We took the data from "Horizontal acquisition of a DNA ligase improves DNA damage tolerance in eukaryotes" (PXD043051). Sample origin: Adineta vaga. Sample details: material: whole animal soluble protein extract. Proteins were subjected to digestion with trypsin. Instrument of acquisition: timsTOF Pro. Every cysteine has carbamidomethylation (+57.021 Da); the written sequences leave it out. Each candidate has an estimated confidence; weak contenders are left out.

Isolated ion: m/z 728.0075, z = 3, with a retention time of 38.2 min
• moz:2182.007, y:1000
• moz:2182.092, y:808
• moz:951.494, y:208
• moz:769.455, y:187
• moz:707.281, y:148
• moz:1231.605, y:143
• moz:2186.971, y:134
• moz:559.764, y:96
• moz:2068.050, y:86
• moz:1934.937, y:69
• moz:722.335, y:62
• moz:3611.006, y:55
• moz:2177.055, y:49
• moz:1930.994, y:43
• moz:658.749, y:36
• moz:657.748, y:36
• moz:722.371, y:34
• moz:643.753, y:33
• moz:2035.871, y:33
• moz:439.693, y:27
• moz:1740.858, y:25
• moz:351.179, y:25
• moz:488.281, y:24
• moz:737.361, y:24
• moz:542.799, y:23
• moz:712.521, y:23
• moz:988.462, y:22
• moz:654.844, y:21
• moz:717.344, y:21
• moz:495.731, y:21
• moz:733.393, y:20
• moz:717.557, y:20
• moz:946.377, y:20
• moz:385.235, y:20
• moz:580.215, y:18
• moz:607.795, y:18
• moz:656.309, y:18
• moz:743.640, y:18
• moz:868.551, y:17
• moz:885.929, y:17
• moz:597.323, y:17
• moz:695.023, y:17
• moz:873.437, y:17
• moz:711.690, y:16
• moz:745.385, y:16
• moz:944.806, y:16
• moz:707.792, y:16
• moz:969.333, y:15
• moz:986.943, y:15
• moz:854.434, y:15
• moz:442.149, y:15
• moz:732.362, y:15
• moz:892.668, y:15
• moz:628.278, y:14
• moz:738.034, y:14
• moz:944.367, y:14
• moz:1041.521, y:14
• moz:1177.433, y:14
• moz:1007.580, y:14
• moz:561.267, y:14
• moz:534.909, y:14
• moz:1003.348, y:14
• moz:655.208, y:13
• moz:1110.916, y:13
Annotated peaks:
- 2182.007: parent
- 769.455: y8
- 707.281: b13++
- 1934.937: y19
- 722.335: parent-NH3+++
- 657.748: b12++
- 2035.871: b20
- 1740.858: y17
- 488.281: y5
- 654.844: y13++
- 385.235: y8++
- 580.215: b11-H2O++
- 442.149: b4
- 1177.433: b11
- 1003.348: b9
Possible sequences: {"CSHGSVMDESSHVPAIGGINK": "90%"}
Mods: only the fixed ones; Share of listed intensity explained: 42%; Residues the ladder does not order: C1-S2, H3-G4, S5-D8, P14-I16, G17-N20